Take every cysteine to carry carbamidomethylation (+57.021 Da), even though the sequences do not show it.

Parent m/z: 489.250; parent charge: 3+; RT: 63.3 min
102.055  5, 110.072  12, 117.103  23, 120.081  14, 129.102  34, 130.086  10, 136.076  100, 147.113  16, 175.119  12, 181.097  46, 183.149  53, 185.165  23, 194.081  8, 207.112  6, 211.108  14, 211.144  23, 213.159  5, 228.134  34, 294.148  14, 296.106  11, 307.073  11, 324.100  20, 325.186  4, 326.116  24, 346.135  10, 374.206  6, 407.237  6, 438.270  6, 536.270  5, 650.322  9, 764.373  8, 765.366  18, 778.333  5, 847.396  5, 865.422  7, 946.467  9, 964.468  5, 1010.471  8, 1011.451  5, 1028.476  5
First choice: VQPIYGGTNEIM[Oxidation]K (0.99)
Mods: oxidation on M12; Monoisotopic mass: 1464.7283 Da; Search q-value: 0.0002; Protein's organism: Mus musculus; Observed mass: 1464.728 Da
Interpreted peaks: 102.055 = imm. E, 129.102 = y1-H2O, 130.086 = y1-NH3, 136.076 = imm. Y, 147.113 = y1, 211.108 = b2-NH3, 228.134 = b2, 294.148 = y2, 325.186 = b3, 374.206 = int(PIY), 407.237 = y3, 438.270 = b4, 536.270 = y4, 650.322 = y5, 847.396 = y8-H2O, 865.422 = y8, 964.468 = y9-CH4SO, 1010.471 = y9-H2O, 1011.451 = y9-NH3, 1028.476 = y9

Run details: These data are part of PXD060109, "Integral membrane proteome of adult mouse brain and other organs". Source species: Mus musculus. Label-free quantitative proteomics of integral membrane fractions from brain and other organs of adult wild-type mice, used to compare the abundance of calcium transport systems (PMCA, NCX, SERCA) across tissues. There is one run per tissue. Sample conditions: genotype: wild type; material: heart; extract: integral membrane fraction (carbonate-extracted); time: adult. Cleavage enzyme: trypsin.